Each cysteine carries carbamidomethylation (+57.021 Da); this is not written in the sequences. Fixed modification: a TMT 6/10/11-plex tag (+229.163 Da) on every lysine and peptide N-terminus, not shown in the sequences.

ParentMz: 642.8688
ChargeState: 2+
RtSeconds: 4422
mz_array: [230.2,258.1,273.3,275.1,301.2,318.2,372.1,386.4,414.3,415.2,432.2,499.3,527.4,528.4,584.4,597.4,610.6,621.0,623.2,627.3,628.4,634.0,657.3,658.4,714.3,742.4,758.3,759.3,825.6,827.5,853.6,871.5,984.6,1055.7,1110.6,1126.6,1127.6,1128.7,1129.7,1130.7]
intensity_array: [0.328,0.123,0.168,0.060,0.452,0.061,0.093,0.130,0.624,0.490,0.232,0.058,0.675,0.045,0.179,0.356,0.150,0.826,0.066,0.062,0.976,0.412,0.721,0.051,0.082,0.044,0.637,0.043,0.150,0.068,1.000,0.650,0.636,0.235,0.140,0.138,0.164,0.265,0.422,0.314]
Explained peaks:
m/z 273.3: a1
m/z 301.2: b1
m/z 318.2: y2-NH3
m/z 386.4: a2
m/z 414.3: b2
m/z 432.2: y3
m/z 499.3: a3
m/z 527.4: b3
m/z 528.4: b3 M+1
m/z 628.4: b4
m/z 634.0: precursor-H2O 2+
m/z 657.3: y5
m/z 658.4: y5 M+1
m/z 758.3: y6
m/z 759.3: y6 M+1
m/z 825.6: a6
m/z 853.6: b6
m/z 871.5: y7
m/z 984.6: y8
m/z 1110.6: b8
ID: ALLTPQPCR
Match confidence: 0.99
Other candidates: n/a
Mods: only the fixed ones; Chemical formula: C53[13C]4H98N15[15N]O15S; Theoretical neutral mass: 1283.7223 Da; Mass error: +0.6 ppm; Bond coverage: 6 of 8; Organism: Paratrimastix pyriformis; Measured neutral mass: 1283.723 Da

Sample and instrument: Derived from Paratrimastix pyriformis. Recorded for this sample: material: cells; tmt channels: differential centrifugation subcellular fractions (LOPIT). The protease used was trypsin. These are CID spectra acquired on Orbitrap Fusion. MS2 resolution: low (0.5 m/z tolerance).